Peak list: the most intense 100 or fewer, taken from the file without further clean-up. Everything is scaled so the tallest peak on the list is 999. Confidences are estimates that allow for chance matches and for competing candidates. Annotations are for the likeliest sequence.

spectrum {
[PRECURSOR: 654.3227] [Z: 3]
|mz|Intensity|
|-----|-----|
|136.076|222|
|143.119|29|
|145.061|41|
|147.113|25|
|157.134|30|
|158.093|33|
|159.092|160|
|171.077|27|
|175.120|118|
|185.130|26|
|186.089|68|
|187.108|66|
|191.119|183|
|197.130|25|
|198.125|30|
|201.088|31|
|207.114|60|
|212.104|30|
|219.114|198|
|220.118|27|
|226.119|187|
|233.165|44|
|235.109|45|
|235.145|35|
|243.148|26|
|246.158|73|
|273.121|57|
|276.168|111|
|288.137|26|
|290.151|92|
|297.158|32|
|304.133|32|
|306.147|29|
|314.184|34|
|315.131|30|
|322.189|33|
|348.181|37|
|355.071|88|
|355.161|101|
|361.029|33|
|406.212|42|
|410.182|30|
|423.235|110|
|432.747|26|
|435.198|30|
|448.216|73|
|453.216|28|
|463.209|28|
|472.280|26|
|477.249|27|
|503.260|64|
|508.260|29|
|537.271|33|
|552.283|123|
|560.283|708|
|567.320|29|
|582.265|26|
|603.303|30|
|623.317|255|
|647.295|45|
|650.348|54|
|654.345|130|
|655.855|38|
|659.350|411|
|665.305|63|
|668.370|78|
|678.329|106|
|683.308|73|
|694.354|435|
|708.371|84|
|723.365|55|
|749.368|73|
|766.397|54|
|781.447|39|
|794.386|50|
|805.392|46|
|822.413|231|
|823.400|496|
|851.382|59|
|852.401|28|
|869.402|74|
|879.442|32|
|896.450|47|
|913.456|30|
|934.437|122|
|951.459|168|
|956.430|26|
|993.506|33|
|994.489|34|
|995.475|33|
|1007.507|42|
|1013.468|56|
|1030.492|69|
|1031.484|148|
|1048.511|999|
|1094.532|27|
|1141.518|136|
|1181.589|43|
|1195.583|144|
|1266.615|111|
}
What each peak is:
| m/z | ion |
|---|---|
| 136.08 | Imm-Y |
| 158.09 | y1-NH3 |
| 175.12 | y1 |
| 191.12 | a2 |
| 198.13 | PQ-CO internal |
| 201.09 | EA internal |
| 207.11 | AY-CO internal |
| 219.11 | b2 |
| 220.12 | b2 iso1 |
| 226.12 | PQ internal |
| 235.11 | AY internal |
| 243.15 | AK[+43.0058] internal |
| 276.17 | y2 |
| 290.15 | b3 |
| 306.15 | AAY internal |
| 314.18 | AK[+43.0058]A internal |
| 348.18 | b6(2+) |
| 355.16 | PQE internal |
| 406.21 | y3-NH3 |
| 423.24 | y3 |
| 453.22 | b4 |
| 477.25 | AYAK[+43.0058] internal |
| 552.28 | y4 |
| 623.32 | y5 |
| 678.33 | b6-NH3 |
| 694.35 | y6 |
| 749.37 | b7-NH3 |
| 766.40 | b7 |
| 805.39 | y7-H2O |
| 823.40 | y7 |
| 913.46 | b8 |
| 934.44 | y8-NH3 |
| 951.46 | y8 |
| 1030.49 | y9-H2O |
| 1031.48 | y9-NH3 |
| 1048.51 | y9 |
| 1195.58 | y10 |
| 1266.62 | y11 |
ID: FAAYAK[+43.0058]AFPQEAAEFTR
Conf.: highly likely, 90%
Modifications: carbamylation on K6
Elemental formula: C91H129N23O26
Calculated mass: 1959.9479 Da
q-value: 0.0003
Measured neutral mass: 1959.946 Da
Order not shown by the fragments: F1-A2, A5-K6

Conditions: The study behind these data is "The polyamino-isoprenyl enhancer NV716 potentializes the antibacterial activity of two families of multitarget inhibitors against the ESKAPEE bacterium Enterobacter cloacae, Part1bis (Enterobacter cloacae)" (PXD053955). Derived from Enterobacter cloacae. Cleavage enzyme: trypsin. What were the spectra measured on? Q Exactive Plus. Fragment m/z values are singly charged equivalents where a charge could be assigned, and as recorded otherwise.